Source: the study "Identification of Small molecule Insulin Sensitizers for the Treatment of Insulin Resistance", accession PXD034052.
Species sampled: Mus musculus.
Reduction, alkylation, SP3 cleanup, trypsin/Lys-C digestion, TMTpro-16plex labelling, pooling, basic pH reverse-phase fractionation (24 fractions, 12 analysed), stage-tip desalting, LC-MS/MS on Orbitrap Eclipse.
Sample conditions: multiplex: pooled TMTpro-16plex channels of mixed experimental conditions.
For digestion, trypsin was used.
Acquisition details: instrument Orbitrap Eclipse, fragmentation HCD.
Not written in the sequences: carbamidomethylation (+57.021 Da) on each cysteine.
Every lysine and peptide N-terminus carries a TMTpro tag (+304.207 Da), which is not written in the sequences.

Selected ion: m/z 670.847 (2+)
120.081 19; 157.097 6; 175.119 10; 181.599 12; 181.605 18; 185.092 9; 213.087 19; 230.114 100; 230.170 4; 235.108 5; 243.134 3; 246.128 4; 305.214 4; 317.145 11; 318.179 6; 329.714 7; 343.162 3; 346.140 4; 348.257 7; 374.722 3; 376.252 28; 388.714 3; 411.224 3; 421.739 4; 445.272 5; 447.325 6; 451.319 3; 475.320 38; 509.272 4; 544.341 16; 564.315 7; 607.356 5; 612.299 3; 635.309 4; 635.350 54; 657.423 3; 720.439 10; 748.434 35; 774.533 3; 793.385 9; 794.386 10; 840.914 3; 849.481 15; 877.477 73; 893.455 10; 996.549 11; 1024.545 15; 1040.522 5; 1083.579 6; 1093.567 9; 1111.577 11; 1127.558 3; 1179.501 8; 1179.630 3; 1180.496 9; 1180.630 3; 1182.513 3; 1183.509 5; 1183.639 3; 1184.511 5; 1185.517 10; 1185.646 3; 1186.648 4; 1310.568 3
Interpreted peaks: 230.114 [y2]; 317.145 [y3]; 376.252 [b1]; 475.320 [b2]; 635.350 [b3]; 748.434 [b4]; 877.477 [b5]; 1024.545 [b6]; 1111.577 [b7]; 213.087 [y2-NH3]; 1093.567 [b7-H2O]; 348.257 [a1]; 447.325 [a2]; 607.356 [a3]; 720.439 [a4]; 849.481 [a5]; 996.549 [a6]; 1083.579 [a7]; 157.097 [internal SP-CO]; 185.092 [internal SP]; 235.108 [internal FS]; 243.134 [internal LE]; 120.081 [imm. F]; 305.214 [whole tag]
Peptide: AVCLEFSPN
Assignment confidence: firm, 99%
Mods: only the fixed ones; Chemical formula: C53[13C]7H94N12[15N]2O18S; Theoretical neutral mass: 1339.6767 Da; Matched intensity: 69%; Bond coverage: 7 of 8; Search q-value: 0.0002; Protein's organism: Mus musculus; Cleavage: one end was not made by the enzyme; Order not shown by the fragments: P8-N9